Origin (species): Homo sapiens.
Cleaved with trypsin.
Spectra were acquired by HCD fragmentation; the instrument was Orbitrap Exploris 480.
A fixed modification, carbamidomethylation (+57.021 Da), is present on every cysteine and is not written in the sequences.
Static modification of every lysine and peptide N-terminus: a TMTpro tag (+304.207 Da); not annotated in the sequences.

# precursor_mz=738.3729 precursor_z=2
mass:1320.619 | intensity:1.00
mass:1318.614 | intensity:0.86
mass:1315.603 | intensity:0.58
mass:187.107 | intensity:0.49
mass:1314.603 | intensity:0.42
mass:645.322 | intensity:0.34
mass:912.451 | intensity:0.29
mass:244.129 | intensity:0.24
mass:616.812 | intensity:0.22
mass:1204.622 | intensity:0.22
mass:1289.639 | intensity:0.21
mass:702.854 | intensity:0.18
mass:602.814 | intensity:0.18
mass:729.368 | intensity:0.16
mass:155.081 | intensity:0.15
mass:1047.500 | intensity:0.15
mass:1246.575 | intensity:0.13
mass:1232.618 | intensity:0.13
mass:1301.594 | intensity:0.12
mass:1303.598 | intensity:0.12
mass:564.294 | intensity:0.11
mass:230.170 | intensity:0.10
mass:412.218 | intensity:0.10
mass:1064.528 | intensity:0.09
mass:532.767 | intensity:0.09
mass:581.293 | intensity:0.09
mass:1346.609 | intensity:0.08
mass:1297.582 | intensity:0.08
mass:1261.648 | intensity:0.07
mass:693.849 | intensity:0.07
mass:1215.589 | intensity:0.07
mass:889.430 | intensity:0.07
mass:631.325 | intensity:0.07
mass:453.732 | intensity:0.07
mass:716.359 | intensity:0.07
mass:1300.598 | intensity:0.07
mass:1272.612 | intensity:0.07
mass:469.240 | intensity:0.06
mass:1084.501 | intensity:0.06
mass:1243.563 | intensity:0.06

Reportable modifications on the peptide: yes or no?
Negative.

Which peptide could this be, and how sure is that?
SGDRGETGPAGPA (99%)

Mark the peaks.
int GP 155.081
y2+ 187.107
y3+ 244.129
y5+ 412.218
b6++ 453.732
y6+ 469.240
b8++ 532.767
b3+ 564.294
b9++ 581.293
b10++ 616.812
b11++ 645.322
b12++ 693.849
precursor-H2O++ 729.368
b6-NH3+ 889.430
y10+ 912.451
b8-NH3+ 1047.500
b8+ 1064.528
y12+ 1084.501
a10+ 1204.622
b10-NH3+ 1215.589
b10+ 1232.618
a11+ 1261.648
b11-NH3+ 1272.612
b11+ 1289.639

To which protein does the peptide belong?
Collagen alpha-1(I) chain (COL1A1, P02452), residues 1063 to 1075.

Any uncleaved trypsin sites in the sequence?
The sequence shows 1: after R4.

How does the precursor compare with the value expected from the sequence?
Calculated m/z: 738.3741; error: -1.6 ppm.